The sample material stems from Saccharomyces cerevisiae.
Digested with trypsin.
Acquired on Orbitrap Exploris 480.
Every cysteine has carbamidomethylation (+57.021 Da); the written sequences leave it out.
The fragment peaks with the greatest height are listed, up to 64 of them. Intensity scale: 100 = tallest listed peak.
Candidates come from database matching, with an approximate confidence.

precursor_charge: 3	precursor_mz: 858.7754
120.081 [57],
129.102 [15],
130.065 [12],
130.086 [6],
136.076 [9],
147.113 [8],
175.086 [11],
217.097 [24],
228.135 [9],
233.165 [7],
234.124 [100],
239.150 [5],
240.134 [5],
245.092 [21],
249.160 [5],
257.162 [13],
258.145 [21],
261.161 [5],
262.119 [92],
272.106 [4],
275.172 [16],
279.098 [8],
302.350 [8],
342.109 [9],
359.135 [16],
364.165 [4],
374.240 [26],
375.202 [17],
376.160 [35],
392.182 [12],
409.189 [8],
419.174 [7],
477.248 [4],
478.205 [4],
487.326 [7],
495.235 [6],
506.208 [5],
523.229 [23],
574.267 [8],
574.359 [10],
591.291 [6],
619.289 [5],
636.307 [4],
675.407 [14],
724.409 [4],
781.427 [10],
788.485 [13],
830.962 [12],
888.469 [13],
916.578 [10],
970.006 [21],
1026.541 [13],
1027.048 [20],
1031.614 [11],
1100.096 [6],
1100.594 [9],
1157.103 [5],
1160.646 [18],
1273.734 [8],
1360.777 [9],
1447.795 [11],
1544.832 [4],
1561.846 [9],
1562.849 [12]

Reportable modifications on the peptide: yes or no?
No modifications to list.

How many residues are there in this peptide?
Length: 22 residues.

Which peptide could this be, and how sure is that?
{"NFNFLYDVNSSIEDKLTSIVQK": "99%"}

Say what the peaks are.
  147.113 y1+
  275.172 y2+
  374.240 y3+
  487.326 y4+
  574.359 y5+
  675.407 y6+
  788.485 y7+
  916.578 y8+
  1031.614 y9+
  1160.646 y10+
  1273.734 y11+
  1360.777 y12+
  1447.795 y13+
  724.409 y13++
  1561.846 y14+
  781.427 y14++
  830.962 y15++
  888.469 y16++
  970.006 y17++
  1026.541 y18++
  1100.096 y19++
  1157.103 y20++
  262.119 b2+
  376.160 b3+
  523.229 b4+
  636.307 b5+
  129.102 y1-H2O+
  130.086 y1-NH3+
  257.162 y2-H2O+
  258.145 y2-NH3+
  1544.832 y14-NH3+
  245.092 b2-NH3+
  359.135 b3-NH3+
  506.208 b4-NH3+
  619.289 b5-NH3+
  234.124 a2+
  495.235 a4+
  228.135 int VQ
  233.165 int FL-CO
  261.161 int FL
  279.098 int YD
  375.202 int NFL
  392.182 int LYD
  409.189 int FNF
  120.081 imm F
  136.076 imm Y
  1027.048 y18++ iso1
  1100.594 y19++ iso1
  1562.849 y14+ iso1